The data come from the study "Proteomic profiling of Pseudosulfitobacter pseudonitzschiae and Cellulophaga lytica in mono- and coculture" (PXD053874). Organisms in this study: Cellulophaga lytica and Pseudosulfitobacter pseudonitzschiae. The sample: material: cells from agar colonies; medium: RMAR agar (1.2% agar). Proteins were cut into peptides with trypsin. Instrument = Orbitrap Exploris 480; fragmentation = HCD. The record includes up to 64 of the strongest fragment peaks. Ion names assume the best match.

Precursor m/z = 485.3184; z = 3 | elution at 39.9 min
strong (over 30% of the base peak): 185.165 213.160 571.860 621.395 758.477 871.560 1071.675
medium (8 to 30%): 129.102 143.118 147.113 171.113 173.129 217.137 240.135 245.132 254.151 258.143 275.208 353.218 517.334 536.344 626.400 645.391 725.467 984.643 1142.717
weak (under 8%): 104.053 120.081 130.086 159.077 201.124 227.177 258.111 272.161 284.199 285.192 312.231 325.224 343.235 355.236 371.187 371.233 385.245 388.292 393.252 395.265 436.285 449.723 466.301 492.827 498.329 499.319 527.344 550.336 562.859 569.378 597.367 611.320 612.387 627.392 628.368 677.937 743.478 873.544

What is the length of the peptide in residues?
Its length is 13 residues.

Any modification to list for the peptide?
Nope.

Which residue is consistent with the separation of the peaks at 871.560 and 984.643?
The peaks are 113.083 apart, matching leucine or isoleucine (L/I) with residue mass 113.084.

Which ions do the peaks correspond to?
- 129.102: y1-H2O
- 130.086: y1-NH3
- 143.118: int VA-CO
- 147.113: y1
- 159.077: int AS
- 171.113: int VA
- 173.129: int SI-CO
- 185.165: a2
- 201.124: int SI
- 213.160: b2
- 227.177: int IL
- 240.135: int VAS-H2O
- 254.151: int ASI-H2O
- 258.143: int VAS
- 272.161: int ASI
- 275.208: y2
- 284.199: int IVA
- 312.231: b3
- 355.236: int LLQ
- 371.233: y6-NH3(2+)
- 385.245: int ASIL
- 388.292: y3
- 436.285: y7(2+)
- 492.827: y8(2+)
- 499.319: y4-H2O
- 517.334: y4
- 536.344: y9(2+)
- 562.859: y10-H2O(2+)
- 571.860: y10(2+)
- 612.387: y11-H2O(2+)
- 621.395: y11(2+)
- 628.368: y5-NH3
- 645.391: y5
- 677.937: y12(2+)
- 758.477: y6
- 871.560: y7
- 984.643: y8
- 1071.675: y9
- 1142.717: y10

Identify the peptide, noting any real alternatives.
VIVASILLQELKK (confident)

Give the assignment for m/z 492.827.
For m/z 492.827, the assignment is y8(2+): the last 8 residues (ILLQELKK), charge 2+.

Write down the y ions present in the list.
y1, y2, y3, y4, y5, y6, y7, y8, y9, y10, y11 and y12.

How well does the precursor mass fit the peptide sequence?
Against the calculated m/z of 485.3166, the error is +3.7 ppm.

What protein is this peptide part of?
Polyphosphate:nucleotide phosphotransferase, PPK2 family (Celly_0138, F0RG13, Cellulophaga lytica), residues 253 to 265.